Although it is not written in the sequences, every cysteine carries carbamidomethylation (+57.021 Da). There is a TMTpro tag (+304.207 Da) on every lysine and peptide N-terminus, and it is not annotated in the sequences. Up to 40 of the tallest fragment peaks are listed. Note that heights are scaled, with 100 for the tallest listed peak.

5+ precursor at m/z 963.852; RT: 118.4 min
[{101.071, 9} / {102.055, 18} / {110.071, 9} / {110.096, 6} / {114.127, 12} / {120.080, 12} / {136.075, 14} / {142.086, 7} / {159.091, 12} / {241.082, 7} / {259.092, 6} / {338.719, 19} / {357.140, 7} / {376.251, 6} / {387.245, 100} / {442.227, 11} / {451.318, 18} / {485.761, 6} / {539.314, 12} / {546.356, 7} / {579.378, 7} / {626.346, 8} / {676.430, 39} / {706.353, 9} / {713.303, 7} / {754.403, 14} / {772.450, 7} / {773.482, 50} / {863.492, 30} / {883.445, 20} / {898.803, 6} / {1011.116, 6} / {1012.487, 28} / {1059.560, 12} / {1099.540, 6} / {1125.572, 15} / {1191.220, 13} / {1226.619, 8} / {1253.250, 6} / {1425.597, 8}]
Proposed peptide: AYSQEEITQGFEETGDTLY(+79.97)APY(+79.97)STHFQLQNQPPQK at M+1
Reliability: about even
Not ruled out: AYSQEEITQGFEETGDTLYAPY(+79.97)ST(+79.97)HFQLQNQPPQK at M+1 (less likely); AYSQEEITQGFEETGDTLY(+79.97)APYST(+79.97)HFQLQNQPPQK at M+1 (less likely); AYSQEEITQGFEET(+79.97)GDTLYAPY(+79.97)STHFQLQNQPPQK at M+1 (less likely)
The fragments leave the site open.
Precursor neutral mass: 4814.224 Da (M+1 peak)
Annotated peaks (best match): 451.318 y1 +K, 579.378 y2 +Q, 676.430 y3 +P, 338.719 y3^2, 773.482 y4 +P, 387.245 y4^2, 376.251 b1 +A, 539.314 b2 +Y, 626.346 b3 +S, 754.403 b4 +Q, 883.445 b5 +E, 1012.487 b6 +E, 1125.572 b7 +I, 1226.619 b8 +T, 241.082 int EE-H2O, 259.092 int EE, 101.071 Imm-Q, 102.055 Imm-E, 110.071 Imm-H, 120.080 Imm-F, 136.075 Imm-Y

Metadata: Sample species: Homo sapiens. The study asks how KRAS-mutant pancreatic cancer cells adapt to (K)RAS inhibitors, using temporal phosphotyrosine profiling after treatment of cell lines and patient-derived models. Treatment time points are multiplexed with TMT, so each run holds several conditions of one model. Sample details: strain: Panc 04.03; material: pancreatic cancer cells. The digest was prepared with trypsin. Spectra were recorded on Orbitrap Exploris 480 using HCD fragmentation.